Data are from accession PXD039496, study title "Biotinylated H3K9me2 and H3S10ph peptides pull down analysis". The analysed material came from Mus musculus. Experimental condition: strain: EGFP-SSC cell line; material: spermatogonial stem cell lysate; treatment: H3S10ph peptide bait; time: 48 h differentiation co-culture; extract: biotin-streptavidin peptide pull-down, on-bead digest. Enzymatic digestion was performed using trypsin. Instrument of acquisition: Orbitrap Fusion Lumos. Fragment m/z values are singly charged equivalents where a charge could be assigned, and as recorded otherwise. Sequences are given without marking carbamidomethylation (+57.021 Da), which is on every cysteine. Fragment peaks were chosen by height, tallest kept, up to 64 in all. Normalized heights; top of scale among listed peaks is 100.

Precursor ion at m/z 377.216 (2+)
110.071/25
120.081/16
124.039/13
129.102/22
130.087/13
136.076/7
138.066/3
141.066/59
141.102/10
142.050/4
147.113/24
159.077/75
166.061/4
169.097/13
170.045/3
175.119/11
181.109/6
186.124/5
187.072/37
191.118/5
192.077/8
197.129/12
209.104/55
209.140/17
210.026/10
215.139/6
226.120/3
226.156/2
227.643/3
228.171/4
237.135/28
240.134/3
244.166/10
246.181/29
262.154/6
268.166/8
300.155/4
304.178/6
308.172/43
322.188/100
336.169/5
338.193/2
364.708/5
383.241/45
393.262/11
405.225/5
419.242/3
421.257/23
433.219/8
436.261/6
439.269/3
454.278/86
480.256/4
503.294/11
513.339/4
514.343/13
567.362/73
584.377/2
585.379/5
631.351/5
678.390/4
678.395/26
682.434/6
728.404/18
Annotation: 147.113 -> y1 | 246.181 -> y2 | 383.241 -> y3 | 454.278 -> y4 | 227.643 -> y4++ | 567.362 -> y5 | 187.072 -> b2 | 300.155 -> b3 | 129.102 -> y1-H2O | 130.087 -> y1-NH3 | 228.171 -> y2-H2O | 678.395 -> y6-H2O | 159.077 -> a2 | 181.109 -> internal AH-CO | 209.104 -> internal AH | 209.140 -> internal HV-CO | 237.135 -> internal HV | 308.172 -> internal AHV | 322.188 -> internal IAH | 421.257 -> internal IAHV | 110.071 -> imm. H
Sequence: GEIAHVK
Confidence: almost certain, 98%
Mods: none
Chemical formula: C33H56N10O10
Calculated monoisotopic mass: 752.4181 Da
From protein: Keratin, type II cytoskeletal 2 epidermal (KRT2, P35908)
Protein positions: 408-414
Precursor neutral mass: 752.417 Da
Specificity: one end was not made by the enzyme
Order taken from the database: G1-E2